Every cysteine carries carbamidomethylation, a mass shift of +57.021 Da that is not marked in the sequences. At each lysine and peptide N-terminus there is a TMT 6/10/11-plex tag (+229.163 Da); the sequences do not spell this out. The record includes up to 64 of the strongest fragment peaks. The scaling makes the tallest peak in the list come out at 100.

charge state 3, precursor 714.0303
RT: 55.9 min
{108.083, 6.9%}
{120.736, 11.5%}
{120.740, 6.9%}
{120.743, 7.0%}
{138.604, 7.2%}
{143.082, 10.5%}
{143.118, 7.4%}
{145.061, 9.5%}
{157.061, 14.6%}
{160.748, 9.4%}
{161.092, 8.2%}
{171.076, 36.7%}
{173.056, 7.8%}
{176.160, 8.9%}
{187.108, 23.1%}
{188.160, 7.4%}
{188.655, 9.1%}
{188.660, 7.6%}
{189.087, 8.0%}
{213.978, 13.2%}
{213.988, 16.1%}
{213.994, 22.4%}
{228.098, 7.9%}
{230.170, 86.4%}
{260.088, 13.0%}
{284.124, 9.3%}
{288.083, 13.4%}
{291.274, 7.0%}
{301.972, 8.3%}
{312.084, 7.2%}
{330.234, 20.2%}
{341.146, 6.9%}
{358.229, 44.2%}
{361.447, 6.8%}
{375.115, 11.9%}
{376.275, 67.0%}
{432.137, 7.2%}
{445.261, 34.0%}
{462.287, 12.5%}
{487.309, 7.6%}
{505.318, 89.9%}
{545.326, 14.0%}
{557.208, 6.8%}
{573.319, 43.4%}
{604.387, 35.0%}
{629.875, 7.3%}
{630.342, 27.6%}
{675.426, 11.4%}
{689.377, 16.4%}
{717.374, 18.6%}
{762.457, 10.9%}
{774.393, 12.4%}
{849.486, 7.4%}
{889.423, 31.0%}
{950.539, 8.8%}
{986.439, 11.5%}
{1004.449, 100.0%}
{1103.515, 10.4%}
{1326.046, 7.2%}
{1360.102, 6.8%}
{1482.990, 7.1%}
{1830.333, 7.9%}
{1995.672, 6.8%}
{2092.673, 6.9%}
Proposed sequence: QSQGSGDDVSTSSAVEK (99%)
Monoisotopic mass: 2139.0697 Da; Precursor error: -0.3 ppm; Matched intensity: 74%; From protein: E1 ubiquitin-activating enzyme (Uba1, Q8T0L3); Residues: 110-126; Precursor neutral mass: 2139.069 Da; Residues the ladder does not order: none
Peak labels: b8 = 1004.449; y2 = 505.318; tag ion = 230.170; y1 = 376.275; b1 = 358.229; b3 = 573.319; ST-H2O internal = 171.076; y3 = 604.387; b2 = 445.261; b7 = 889.423; b4 = 630.342; VS internal = 187.108; a1 = 330.234; b5 = 717.374; a5 = 689.377; a3 = 545.326; GDD internal = 288.083; SGD internal = 260.088; b6 = 774.393; SGDD internal = 375.115; b8-H2O = 986.439; y4 = 675.426; y5 = 762.457; b9 = 1103.515; GS internal = 145.061; y7 = 950.539; ST-CO internal = 161.092; ST internal = 189.087; GD internal = 173.056; y2-H2O = 487.309; y6 = 849.486

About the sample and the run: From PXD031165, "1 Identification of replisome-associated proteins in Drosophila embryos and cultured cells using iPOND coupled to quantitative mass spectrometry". Species of origin: Drosophila melanogaster. Sample details: material: whole embryos; time: 3-5 h after egg laying (post-MZT); extract: iPOND streptavidin pull-down of EdU-labelled nascent chromatin; multiplexed conditions: EdU pulse and thymidine chase replicates. The digest was prepared with trypsin. Acquired with HCD fragmentation.